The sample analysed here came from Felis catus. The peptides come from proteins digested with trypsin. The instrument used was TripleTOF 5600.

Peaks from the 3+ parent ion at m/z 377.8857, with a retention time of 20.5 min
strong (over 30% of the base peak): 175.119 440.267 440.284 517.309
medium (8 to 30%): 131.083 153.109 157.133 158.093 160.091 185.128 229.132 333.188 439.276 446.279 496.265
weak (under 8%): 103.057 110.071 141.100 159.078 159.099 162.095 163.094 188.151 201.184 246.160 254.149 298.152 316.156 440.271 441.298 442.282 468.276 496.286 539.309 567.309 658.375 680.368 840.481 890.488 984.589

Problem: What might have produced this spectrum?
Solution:
- [iTRAQ8plex]-FYALSAR | 90%
- [iTRAQ8plex]-FYAISAR | 5%
The I/L forms fit the peaks equally well.

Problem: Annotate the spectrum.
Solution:
* 517.309 = y5
* 175.119 = y1
* 333.188 = y3
* 446.279 = y4
* 158.093 = y1-NH3
* 229.132 = y2-NH3
* 316.156 = y3-NH3
* 680.368 = y6
* 246.160 = y2
* 658.375 = a3

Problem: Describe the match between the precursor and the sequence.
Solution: The computed m/z is 377.8870; the error is therefore -3.4 ppm.

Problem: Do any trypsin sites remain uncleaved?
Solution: None were missed.

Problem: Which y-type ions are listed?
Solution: y1, y2, y3, y4, y5 and y6.

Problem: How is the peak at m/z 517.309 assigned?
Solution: The ion observed at m/z 517.309 is y5. It represents the last 5 residues (ALSAR), charge 1+.